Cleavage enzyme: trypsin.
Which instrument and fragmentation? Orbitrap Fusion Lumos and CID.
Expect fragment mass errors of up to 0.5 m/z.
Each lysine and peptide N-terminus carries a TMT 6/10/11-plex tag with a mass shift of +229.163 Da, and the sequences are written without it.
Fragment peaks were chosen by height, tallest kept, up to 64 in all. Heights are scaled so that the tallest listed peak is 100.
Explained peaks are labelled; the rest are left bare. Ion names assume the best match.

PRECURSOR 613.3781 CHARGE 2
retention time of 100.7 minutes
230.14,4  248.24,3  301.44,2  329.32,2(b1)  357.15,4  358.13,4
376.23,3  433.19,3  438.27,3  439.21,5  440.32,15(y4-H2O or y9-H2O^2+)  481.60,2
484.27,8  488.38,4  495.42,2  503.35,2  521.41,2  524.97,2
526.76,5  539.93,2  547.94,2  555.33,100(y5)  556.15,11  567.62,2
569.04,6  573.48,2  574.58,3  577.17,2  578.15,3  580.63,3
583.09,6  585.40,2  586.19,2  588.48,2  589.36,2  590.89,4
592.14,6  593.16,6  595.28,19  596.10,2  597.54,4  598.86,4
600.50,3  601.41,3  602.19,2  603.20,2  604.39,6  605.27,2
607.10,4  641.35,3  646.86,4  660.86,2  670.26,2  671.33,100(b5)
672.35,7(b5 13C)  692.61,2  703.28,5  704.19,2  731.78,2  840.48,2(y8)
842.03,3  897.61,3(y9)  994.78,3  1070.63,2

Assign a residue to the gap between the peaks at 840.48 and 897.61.
The residue matching the gap of 57.13 is glycine (G), residue mass 57.02.

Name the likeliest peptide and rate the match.
#1 VGGIDPLIGR 0.90

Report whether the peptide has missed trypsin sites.
Zero missed sites.

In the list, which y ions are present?
y5, y8 and y9.

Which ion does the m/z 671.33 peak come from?
What appears at m/z 671.33 is b5, namely the first 5 residues (VGGID), charge 1+.

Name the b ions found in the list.
b1 and b5.